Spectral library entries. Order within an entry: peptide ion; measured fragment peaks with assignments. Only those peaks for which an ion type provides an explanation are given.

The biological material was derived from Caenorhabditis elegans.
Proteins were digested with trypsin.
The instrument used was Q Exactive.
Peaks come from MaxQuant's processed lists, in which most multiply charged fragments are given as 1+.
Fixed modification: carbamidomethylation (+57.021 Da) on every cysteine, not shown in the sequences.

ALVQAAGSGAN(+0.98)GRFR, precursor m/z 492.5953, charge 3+
1291.65 ... 43% (y13)
1192.58 ... 55% (y12)
1175.56 ... 47% (y12-NH3)
1174.57 ... 20% (y12-H2O)
1064.52 ... 100% (y11)
1046.51 ... 6% (y11-H2O)
993.48 ... 49% (y10)
976.46 ... 2% (y10-NH3)
975.47 ... 1% (y10-H2O)
922.45 ... 31% (y9)
865.42 ... 7% (y8)
778.39 ... 4% (y7)
761.37 ... 2% (y7-NH3)
650.34 ... 16% (y5)
633.31 ... 5% (y5-NH3)
587.79 ... 7% (y12-H2O 2+)
535.31 ... 59% (y4)
518.28 ... 3% (y4-NH3)
453.21 ... 1% (y9-NH3 2+)
452.72 ... 1% (y9-H2O 2+)
412.26 ... 1% (b4)
322.19 ... 2% (y2)
299.17 ... 4% (internal-VQA)
284.20 ... 6% (b3)
271.14 ... 2% (internal-QAA)
228.13 ... 14% (internal-VQ)
213.16 ... 1% (internal-LV)
200.10 ... 4% (internal-QA)
185.16 ... 4% (internal-LV-CO)
185.13 ... 38% (b2)
175.12 ... 7% (y1)
172.11 ... 2% (internal-QA-CO)
157.13 ... 42% (a2)
How sure: confident